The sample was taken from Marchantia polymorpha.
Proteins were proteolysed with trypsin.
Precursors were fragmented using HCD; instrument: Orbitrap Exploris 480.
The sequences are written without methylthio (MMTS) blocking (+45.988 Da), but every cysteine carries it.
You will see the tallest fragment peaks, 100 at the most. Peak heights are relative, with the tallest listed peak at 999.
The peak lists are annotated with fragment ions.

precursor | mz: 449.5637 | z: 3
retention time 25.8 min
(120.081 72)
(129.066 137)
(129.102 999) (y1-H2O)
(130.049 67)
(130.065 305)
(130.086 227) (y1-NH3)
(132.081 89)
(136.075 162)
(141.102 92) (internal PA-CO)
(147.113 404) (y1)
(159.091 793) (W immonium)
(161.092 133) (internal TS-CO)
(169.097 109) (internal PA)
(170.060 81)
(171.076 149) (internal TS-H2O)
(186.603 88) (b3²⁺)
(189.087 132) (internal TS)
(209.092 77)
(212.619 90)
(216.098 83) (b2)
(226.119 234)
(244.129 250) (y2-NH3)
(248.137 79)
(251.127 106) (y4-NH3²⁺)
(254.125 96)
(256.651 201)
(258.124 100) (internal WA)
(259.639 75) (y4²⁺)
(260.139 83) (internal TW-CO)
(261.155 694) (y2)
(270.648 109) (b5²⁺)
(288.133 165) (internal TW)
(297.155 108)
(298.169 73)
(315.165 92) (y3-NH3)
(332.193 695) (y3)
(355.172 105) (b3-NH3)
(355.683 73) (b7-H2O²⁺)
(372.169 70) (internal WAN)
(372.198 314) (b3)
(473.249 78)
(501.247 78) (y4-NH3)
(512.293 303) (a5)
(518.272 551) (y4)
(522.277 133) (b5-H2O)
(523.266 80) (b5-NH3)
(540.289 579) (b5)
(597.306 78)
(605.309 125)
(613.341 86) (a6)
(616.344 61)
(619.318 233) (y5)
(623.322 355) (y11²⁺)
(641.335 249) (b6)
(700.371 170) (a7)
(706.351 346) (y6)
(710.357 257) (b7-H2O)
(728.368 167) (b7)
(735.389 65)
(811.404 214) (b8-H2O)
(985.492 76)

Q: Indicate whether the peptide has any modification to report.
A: No reportable modification.

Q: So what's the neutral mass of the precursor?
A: In daltons, 1345.669, from (m/z − 1.00728) × 3.

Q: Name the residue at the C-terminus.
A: Lysine, K.

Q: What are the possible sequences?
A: TNRPATSTWANK 99%